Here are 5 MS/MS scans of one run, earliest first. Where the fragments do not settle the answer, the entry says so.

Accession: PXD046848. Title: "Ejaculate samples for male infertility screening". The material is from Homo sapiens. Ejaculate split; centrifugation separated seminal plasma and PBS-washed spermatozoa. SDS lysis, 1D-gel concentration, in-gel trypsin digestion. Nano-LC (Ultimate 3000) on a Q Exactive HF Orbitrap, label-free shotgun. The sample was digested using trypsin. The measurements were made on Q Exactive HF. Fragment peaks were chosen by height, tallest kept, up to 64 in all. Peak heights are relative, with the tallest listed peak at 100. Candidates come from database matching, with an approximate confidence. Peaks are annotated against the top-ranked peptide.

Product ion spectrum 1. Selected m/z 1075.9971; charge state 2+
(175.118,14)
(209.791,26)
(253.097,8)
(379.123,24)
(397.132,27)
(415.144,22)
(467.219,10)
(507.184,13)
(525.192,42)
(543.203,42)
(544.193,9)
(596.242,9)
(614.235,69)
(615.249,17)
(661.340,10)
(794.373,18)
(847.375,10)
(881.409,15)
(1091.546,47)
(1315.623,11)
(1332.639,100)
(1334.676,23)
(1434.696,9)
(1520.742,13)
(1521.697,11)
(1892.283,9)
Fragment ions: y1 175.118; b4-NH3 415.144; y3 467.219; b5-NH3 543.203; b6-NH3 614.235; y6 794.373; y7 881.409; y9 1091.546; y12-NH3 1315.623; y12 1332.639; y14 1520.742
Ranked matches:
1) QDSTQASTPGSPLSPTEYER	highly likely
Modifications: none; Molecular formula: C89H139N25O37; Cleavages seen: 7 of 19; Source protein: Acrosin-binding protein (ACRBP, Q8NEB7)

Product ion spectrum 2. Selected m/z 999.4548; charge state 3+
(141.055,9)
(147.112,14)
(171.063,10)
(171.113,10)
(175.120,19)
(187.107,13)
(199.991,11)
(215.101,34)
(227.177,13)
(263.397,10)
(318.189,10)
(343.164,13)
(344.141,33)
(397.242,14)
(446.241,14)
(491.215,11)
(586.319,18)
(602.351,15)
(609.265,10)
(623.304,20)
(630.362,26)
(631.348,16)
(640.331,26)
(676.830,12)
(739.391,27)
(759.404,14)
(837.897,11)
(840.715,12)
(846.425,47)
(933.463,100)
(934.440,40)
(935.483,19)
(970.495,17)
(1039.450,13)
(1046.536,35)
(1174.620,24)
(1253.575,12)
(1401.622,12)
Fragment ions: internal LG 171.113; y1 175.120; a2 187.107; b2 215.101; b3 344.141; y4 446.241; b4 491.215; y6 630.362; y7 759.404; y8 846.425; y9 933.463; b9-H2O 934.440; y10 1046.536; y11 1174.620
Ranked matches:
1) VDEFPLGGHM[Oxidation]VSDEYEQLSSEALEAAR isolated at M+1	more likely than not
2) VDEFPLGGHM[Oxidation]VSDEYEQ[Deamidated]LSSEALEAAR	less likely
The 1 Da shift has two readings: isotope or deamidation.
Source protein: Ribosomal protein uL16-like (RPL10L, Q96L21)

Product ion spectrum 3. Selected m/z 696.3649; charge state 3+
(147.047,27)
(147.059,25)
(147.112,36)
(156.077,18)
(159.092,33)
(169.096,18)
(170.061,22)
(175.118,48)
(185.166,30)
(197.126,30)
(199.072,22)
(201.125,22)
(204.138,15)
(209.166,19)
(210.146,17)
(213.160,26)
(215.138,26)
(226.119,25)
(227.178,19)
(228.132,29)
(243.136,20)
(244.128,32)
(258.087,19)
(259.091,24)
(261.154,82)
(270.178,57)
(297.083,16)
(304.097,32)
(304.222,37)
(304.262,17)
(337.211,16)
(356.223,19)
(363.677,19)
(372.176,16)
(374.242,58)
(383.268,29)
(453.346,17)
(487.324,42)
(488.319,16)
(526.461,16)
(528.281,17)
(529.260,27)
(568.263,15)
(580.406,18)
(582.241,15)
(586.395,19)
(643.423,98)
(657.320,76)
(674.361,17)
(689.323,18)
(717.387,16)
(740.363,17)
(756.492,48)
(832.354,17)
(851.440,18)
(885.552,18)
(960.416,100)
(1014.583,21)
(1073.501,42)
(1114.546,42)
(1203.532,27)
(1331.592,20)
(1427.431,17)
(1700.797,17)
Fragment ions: y1 147.112; b2-NH3 169.096; internal VI-CO 185.166; internal VI 213.160; internal IE-CO 215.138; internal II 227.178; internal IE 243.136; y2-NH3 244.128; internal EE 259.091; y2 261.154; internal C[Carbamidomethyl]E[Methyl] 304.097; internal IEE 372.176; y3 374.242; internal LGVI 383.268; y4 487.324; b5 529.260; y5 586.395; y6 643.423; b6 657.320; y7 756.492; y8 885.552; b8 960.416; y9 1014.583; b9 1073.501; b11 1331.592
Ranked matches:
1) KGDEVQC[Carbamidomethyl]E[Methyl]IEELGVIINK	highly likely
Modifications: carbamidomethylation on C7 and methylation on E8; Molecular formula: C89H151N23O32S; Cleavages seen: 12 of 17

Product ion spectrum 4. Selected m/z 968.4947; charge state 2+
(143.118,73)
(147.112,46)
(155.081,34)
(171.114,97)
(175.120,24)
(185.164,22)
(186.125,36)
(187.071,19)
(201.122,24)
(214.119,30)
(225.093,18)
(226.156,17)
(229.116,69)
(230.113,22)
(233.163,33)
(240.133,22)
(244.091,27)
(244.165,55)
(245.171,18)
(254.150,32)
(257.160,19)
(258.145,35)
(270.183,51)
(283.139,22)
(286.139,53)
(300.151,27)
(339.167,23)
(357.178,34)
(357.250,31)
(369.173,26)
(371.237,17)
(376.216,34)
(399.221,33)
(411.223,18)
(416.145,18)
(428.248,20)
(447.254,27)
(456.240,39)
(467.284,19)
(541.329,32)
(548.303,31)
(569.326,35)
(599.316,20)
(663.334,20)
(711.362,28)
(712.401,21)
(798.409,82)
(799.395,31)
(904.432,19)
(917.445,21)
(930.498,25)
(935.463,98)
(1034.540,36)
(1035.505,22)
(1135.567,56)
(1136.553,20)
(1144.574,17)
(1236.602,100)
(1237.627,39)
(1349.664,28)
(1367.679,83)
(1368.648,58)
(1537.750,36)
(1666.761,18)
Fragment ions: a2 143.118; y1 147.112; b2 171.114; internal EG 187.071; internal TV 201.122; internal VE 229.116; internal TQ 230.113; y2-H2O 257.160; y2-NH3 258.145; b3 270.183; internal VEG 286.139; y3 376.216; b4 399.221; a5 428.248; y4 447.254; b5 456.240; a6 541.329; y5 548.303; b6 569.326; y6 711.362; y7 798.409; y8-H2O 917.445; y8 935.463; y9 1034.540; y10 1135.567; y11 1236.602; y12-H2O 1349.664; y12 1367.679; y14 1537.750
Ranked matches:
1) GIVEGLMTTVHSYTATQK	almost certain
Modifications: none; Molecular formula: C84H138N22O28S; Cleavages seen: 15 of 17; Source protein: Glyceraldehyde-3-phosphate dehydrogenase, testis-specific (GAPDHS, O14556)

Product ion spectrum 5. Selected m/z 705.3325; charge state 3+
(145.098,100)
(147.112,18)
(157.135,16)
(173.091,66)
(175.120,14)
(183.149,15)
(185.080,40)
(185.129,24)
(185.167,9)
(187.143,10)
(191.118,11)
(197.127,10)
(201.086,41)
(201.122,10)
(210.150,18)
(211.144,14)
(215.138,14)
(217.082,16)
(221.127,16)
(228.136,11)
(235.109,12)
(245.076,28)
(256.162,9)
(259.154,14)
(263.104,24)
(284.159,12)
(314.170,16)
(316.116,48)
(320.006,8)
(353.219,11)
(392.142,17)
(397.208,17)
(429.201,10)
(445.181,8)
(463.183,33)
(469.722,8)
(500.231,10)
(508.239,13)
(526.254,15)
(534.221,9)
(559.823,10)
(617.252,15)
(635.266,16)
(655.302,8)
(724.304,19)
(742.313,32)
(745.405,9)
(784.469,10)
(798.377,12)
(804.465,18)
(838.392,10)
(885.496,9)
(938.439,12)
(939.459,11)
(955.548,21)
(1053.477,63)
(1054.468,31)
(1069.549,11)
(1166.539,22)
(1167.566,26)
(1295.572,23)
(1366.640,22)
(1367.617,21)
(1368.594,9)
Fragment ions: a2 145.098; y1 147.112; b2 173.091; internal T[Dehydrated]LS 284.159; internal EAI 314.170; internal DEA 316.116; internal FDE 392.142; y3 397.208; internal AFDE 463.183; y8++ 469.722; y4-H2O 508.239; y4 526.254; b6-H2O 617.252; b6 635.266; y5 655.302; y6-H2O 724.304; y6 742.313; y7-NH3 838.392; y8 938.439; y9 1053.477; y10 1166.539; y12 1366.640
Ranked matches:
1) TAFDEAIAELDT[Dehydrated]LSEESYK	more likely than not
2) TAFDEAIAELDTLS[Dehydrated]EESYK	less likely
The fragments leave the site open.